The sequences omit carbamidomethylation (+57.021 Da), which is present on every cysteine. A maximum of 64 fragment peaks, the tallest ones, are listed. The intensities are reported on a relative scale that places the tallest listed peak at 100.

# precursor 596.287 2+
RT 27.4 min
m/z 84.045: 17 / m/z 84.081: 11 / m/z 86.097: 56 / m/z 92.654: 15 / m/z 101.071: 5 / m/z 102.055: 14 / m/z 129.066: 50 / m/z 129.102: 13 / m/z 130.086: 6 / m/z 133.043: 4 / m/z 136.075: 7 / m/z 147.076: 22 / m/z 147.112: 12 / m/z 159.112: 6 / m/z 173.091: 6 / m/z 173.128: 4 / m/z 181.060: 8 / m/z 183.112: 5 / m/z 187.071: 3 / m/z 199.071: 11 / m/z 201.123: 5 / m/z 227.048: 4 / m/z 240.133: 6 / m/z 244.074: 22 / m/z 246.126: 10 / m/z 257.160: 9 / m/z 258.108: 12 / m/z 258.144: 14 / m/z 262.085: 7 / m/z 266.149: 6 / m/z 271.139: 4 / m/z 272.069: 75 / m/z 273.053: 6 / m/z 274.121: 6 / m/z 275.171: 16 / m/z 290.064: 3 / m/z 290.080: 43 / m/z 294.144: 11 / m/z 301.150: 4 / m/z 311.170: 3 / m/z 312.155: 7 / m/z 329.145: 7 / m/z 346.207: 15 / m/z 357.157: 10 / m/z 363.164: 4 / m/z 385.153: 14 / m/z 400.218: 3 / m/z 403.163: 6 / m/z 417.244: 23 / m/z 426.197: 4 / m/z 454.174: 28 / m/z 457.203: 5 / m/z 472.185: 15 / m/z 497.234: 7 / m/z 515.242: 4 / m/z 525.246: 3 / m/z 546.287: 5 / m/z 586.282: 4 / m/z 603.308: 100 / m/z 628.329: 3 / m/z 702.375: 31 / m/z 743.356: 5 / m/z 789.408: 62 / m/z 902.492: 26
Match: ECLSVGEAAQK
Confidence in the match: 99%
Formula: C48H82N14O19S | Share of listed intensity explained: 71% | Backbone bonds with an ion: 9 of 10 | Protein match: Envoplakin a (evpla, A0A671YGU6) | Species: Sparus aurata | Residues the ladder does not order: E1-C2
Assigned peaks: 84.045 immonium E-H2O | 84.081 immonium K-NH3 | 86.097 immonium L/I | 101.071 immonium Q | 102.055 a(1) | 129.102 y(1)-H2O | 130.086 y(1)-NH3 | 133.043 immonium C(cam) | 147.112 y(1) | 173.128 internal LS-CO | 183.112 internal LS-H2O | 187.071 internal GE | 201.123 internal LS | 246.126 internal CL-CO | 257.160 y(2)-H2O | 258.108 internal GEA | 258.144 y(2)-NH3 | 262.085 a(2) | 271.139 internal AAQ | 272.069 b(2)-H2O | 274.121 internal CL | 275.171 y(2) | 290.080 b(2) | 329.145 internal GEAA | 346.207 y(3) | 385.153 b(3)-H2O | 400.218 y(4)-NH3 | 403.163 b(3) | 417.244 y(4) | 472.185 b(4)-H2O | 546.287 y(5) | 586.282 y(6)-NH3 | 603.308 y(6) | 702.375 y(7) | 789.408 y(8) | 902.492 y(9)

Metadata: The biological source of the sample is Sparus aurata. Conditions of this sample: material: skin mucus; treatment: hypoxia. Protease: trypsin. Acquired on Q Exactive.